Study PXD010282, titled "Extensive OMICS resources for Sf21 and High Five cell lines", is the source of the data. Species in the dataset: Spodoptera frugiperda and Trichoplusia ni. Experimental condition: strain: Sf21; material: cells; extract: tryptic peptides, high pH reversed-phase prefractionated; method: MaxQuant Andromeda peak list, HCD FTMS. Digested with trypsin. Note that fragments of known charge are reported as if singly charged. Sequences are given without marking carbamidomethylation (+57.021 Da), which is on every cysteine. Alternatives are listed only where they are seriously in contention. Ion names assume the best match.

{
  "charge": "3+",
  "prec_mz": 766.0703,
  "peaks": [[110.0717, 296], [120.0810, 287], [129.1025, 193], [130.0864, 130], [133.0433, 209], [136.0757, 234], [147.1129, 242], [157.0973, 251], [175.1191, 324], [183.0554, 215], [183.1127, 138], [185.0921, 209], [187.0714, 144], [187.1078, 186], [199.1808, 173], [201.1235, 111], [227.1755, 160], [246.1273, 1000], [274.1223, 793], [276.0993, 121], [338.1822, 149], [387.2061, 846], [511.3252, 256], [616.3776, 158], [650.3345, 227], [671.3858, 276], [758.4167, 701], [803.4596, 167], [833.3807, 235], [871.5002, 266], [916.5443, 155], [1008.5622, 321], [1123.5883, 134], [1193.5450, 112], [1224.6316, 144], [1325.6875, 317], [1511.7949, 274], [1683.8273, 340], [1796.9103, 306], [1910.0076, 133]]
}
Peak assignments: y1 +R 175.1191, y7 671.3858, y8 +S 758.4167, y9 +I 871.5002, y10 +H 1008.5622, y11 +D 1123.5883, y12 +T 1224.6316, y13 +T 1325.6875, y15 +SV 1511.7949, y17 +GD 1683.8273, y18 +L 1796.9103, y19 +L 1910.0076, b2 +CL 274.1223, b3 +L 387.2061, a1 133.0433, a2 246.1273, int SP-CO 157.0973, int VT-H2O 183.1127, int SP 185.0921, int SV 187.1078, int LL-CO 199.1808, int VT 201.1235, int LL 227.1755, int HIS 338.1822, imm. H 110.0717
Leading candidate: CLLLLGDSVTTDHISPAGSIAR
Probability: 99%
Modified residues: only the fixed ones
Chemical formula: C98H166N28O33S
Calculated mass: 2295.1893 Da
Residues whose order the peaks leave open: C1-L2, G6-D7, S8-V9, P16-A21